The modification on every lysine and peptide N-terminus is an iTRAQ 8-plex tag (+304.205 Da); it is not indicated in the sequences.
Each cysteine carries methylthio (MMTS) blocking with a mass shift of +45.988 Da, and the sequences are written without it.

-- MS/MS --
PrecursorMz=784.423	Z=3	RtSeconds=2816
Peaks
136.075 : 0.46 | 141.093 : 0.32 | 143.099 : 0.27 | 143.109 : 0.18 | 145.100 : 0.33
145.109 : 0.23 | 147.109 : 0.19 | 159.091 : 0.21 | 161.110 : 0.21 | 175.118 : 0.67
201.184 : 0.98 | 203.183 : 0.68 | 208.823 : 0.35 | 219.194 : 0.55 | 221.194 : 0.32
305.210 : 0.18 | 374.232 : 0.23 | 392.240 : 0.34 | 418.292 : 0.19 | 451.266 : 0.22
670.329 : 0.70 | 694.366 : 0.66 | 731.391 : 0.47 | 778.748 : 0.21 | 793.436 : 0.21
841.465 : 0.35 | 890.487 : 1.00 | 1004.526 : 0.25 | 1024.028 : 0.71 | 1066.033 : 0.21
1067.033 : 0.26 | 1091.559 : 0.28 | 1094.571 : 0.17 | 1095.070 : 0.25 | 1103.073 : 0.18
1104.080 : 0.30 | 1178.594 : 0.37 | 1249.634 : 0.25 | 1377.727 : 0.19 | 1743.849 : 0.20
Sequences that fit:
- SYDKASSNPVGWYIR: 0.99
PTMs: only the fixed ones; Chemical formula: C93[13C]14H163N27[15N]2O30; Calculated mass: 2350.2531 Da; Share of listed intensity explained: 53%; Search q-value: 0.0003; Neutral mass: 2350.247 Da; Order not shown by the fragments: Y2-D3, G11-W12, Y13-I14
Matched peaks: 175.118 (y1), 451.266 (y3), 694.366 (y5), 793.436 (y6), 890.487 (y7), 1004.526 (y8), 1091.559 (y9), 1178.594 (y10), 1249.634 (y11), 841.465 (y12++), 392.240 (b1), 670.329 (b3), 731.391 (b8++), 1024.028 (b13-NH3++), 778.748 (parent-NH3+++), 136.075 (imm Y), 159.091 (imm W), 305.210 (intact tag)

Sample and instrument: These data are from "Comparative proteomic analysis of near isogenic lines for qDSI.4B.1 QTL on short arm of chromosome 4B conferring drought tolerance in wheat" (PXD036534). The sample under study is from Triticum aestivum. The sample: strain: near-isogenic line pair qDSI.4B.1-8; material: flag leaf; time: 7 days after anthesis; fraction: 8. The peptides come from proteins digested with trypsin. These spectra were measured on Q Exactive HF.